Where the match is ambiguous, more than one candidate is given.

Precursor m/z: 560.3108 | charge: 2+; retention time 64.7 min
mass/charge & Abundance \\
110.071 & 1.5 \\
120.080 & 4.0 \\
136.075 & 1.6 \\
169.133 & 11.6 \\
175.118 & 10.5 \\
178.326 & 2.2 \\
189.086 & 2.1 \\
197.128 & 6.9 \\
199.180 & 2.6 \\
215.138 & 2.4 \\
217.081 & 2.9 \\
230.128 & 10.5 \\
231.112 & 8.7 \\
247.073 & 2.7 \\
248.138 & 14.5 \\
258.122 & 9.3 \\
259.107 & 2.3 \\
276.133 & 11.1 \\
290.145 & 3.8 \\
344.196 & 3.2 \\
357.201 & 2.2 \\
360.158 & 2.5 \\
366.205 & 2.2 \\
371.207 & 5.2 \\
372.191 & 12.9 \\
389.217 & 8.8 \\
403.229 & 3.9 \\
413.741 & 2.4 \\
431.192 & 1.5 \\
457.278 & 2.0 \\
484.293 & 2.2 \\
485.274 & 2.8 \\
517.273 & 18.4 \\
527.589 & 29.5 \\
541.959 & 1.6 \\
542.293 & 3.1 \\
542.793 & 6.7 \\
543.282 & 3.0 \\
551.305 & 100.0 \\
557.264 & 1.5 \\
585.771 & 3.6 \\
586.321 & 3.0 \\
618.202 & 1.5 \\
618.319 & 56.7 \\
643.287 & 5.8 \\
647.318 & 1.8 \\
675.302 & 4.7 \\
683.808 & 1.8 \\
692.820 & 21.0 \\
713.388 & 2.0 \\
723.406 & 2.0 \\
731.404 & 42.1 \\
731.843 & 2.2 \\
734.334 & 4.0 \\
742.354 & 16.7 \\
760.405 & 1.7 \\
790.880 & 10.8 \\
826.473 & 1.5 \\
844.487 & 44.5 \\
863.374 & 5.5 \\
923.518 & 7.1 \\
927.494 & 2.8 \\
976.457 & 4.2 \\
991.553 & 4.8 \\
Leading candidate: QFLLTNLDR
Reliability: 0.99
PTMs: none
Monoisotopic mass: 1118.6084 Da
Cleavages seen: 8 of 8
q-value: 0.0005
Measured neutral mass: 1118.607 Da
Peak assignments:
- y1, 175.12
- y2, 290.15
- y3, 403.23
- y4, 517.27
- y5, 618.32
- y6, 731.40
- y6^2+, 366.21
- y7, 844.49
- y8, 991.55
- b2, 276.13
- b3, 389.22
- y6-H2O, 713.39
- y6-H2O^2+, 357.20
- y7-H2O, 826.47
- y7-H2O^2+, 413.74
- b2-H2O, 258.12
- b2-NH3, 259.11
- b3-H2O, 371.21
- b3-NH3, 372.19
- b4-H2O, 484.29
- b4-NH3, 485.27
- b5-NH3, 586.32
- b8-H2O, 927.49
- a2, 248.14
- p-H2O^2+, 551.31
- internal LT-H2O, 197.13
- internal LT, 215.14
- imm. F, 120.08

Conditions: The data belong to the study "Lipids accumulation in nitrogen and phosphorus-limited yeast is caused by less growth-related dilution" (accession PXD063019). Organisms in this study: Yarrowia lipolytica and Rhodotorula toruloides. Recorded for this sample: strain: IFO0880; material: cells; method: label-free data-dependent acquisition, Orbitrap Fusion Lumos. Cleavage enzyme: trypsin. The fragmentation method was HCD.